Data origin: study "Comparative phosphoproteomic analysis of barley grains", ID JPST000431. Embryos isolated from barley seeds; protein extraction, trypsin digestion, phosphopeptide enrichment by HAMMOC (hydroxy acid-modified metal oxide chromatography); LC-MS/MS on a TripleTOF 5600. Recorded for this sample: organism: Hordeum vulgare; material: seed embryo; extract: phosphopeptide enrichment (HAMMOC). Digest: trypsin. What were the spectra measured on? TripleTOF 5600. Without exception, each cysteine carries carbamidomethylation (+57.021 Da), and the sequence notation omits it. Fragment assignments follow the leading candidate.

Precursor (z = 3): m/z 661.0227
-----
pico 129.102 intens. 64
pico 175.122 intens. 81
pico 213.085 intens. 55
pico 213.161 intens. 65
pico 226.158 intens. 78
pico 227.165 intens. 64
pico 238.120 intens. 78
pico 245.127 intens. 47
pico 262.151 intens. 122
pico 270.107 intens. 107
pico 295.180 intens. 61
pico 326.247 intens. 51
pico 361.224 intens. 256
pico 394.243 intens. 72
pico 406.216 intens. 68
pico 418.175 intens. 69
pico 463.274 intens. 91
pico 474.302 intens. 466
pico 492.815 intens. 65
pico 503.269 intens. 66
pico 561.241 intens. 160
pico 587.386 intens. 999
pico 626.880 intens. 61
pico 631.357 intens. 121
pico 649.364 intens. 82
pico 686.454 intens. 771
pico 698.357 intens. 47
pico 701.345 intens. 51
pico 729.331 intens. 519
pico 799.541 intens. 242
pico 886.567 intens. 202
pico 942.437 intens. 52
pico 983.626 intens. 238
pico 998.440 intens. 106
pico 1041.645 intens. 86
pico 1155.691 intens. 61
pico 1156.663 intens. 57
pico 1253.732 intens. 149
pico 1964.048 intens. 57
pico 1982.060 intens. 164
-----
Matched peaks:
- 262.151: y2 +SR
- 361.224: y3 +V
- 474.302: y4 +L
- 587.386: y5 +L
- 686.454: y6 +V
- 799.541: y7 +L
- 886.567: y8 +S
- 983.626: y9 +P
- 1155.691: y11 +DG
- 226.158: b2 +KP
- 561.241: b5 +S(+79.97)PA
- 729.331: b7 +PA
- 998.440: b10 +PDG
- 245.127: y2-NH3
- 295.180: b3-H3PO4
- 463.274: b5-H3PO4
- 631.357: b7-H3PO4
- 213.085: internal-PD
- 213.161: internal-LV
- 270.107: internal-PDG
Proposed sequence: KPS(+79.97)PAPAPDGPSLVLLVSR [almost certain, 99%]
Molecular formula: C86H146N23O28P
Precursor error: +0.9 ppm
Intensity explained: 76%
Bonds covered: 12 of 18
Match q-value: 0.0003
Order taken from the database: K1-P2, S3-A5, P6-A7, D9-G10, S18-R19